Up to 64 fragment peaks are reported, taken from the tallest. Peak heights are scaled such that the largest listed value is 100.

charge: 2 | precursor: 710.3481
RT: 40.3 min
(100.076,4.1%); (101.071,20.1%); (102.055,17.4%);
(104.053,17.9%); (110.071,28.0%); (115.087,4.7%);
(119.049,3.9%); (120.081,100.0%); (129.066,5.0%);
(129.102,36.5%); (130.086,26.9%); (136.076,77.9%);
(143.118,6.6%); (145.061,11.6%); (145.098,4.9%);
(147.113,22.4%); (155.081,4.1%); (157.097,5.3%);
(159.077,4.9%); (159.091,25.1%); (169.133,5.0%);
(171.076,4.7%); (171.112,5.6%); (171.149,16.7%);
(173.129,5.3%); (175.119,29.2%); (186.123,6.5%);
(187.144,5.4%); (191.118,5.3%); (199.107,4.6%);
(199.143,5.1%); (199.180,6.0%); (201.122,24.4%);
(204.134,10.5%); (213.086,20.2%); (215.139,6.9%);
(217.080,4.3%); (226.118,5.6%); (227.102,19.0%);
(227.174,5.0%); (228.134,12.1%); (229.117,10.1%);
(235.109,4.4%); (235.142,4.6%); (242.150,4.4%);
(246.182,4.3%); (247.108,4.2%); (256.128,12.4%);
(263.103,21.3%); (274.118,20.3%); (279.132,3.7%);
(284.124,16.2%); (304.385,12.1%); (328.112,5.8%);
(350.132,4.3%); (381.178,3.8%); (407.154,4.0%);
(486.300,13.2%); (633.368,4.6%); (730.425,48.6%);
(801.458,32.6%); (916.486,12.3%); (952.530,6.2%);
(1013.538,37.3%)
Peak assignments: 175.12 y1 +R, 486.30 y4 +PTL, 633.37 y5 +F, 730.43 y6 +P, 801.46 y7 +A, 916.49 y8 +D, 1013.54 y9 +P, 145.06 b2 +GS, 407.15 b4 +FD, 274.12 b3-H2O, 284.12 internal PDA, 328.11 internal DPD, 350.13 internal SFD, 381.18 internal PDAP, 120.08 Imm-F
Candidate peptides:
  GSFDPDAPFPTLR | near certain, 99%
Modified residues: none | Elemental formula: C65H94N16O20 | Theoretical neutral mass: 1418.6830 Da | Intensity explained: 37% | Bond coverage: 8 of 12 | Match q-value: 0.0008 | Protein: Uncharacterized protein (PCOR1329_LOCUS80813, A0ABN9XXN6) | Residues: 81-93

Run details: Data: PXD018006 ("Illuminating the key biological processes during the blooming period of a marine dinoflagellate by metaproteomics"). Sample from Prorocentrum donghaiense. Conditions of this sample: material: cells (field phytoplankton); setting: coastal sea, dinoflagellate bloom area; extract: tryptic peptides, high-pH reversed-phase fraction. Enzyme used for proteolysis: trypsin. Run on Q Exactive HF, fragmented with HCD.